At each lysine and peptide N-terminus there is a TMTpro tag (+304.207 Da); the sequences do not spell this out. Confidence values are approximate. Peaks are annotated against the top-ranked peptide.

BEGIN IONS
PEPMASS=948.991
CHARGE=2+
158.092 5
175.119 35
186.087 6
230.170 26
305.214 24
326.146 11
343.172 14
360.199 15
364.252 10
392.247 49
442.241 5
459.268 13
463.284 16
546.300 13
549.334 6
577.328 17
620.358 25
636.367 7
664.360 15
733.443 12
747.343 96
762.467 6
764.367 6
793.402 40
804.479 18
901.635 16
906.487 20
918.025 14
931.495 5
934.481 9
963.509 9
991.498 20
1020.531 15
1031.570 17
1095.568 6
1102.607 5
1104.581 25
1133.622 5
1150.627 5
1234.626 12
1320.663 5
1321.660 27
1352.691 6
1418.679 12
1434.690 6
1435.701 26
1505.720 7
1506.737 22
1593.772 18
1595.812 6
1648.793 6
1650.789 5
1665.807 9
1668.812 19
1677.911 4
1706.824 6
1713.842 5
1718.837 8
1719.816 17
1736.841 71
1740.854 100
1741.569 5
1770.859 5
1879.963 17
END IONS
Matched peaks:
y1 175.12
y3 360.20
y4 459.27
y5 546.30
y6 764.37
y8 934.48
y9 991.50
y10 1104.58
y12 1320.66
y13 1434.69
b1 392.25
b2 463.28
b3 577.33
b4 664.36
b5 793.40
b6 906.49
b7 963.51
b8 1020.53
b9 1133.62
y1-NH3 158.09
y3-NH3 343.17
y4-NH3 442.24
y6-NH3 747.34
a1 364.25
a3 549.33
a4 636.37
internal AN 186.09
whole tag 305.21
Putative IDs: {"SANSELGGIW(+31.99)SVGQR": 0.90}
Calculated mass: 1895.9662 Da
Protein: COP9 signalosome complex subunit 8 (Cops8, Q8VBV7)
Position in protein: 66-80
Organism: Mus musculus

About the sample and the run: The sample was taken from Mus musculus. Sample conditions: strain: C57BL/6J; genotype: wild type; mixed in run: ages 6, 15, 24 and 30 months. Digested with trypsin. Spectrometer: Orbitrap Fusion Lumos.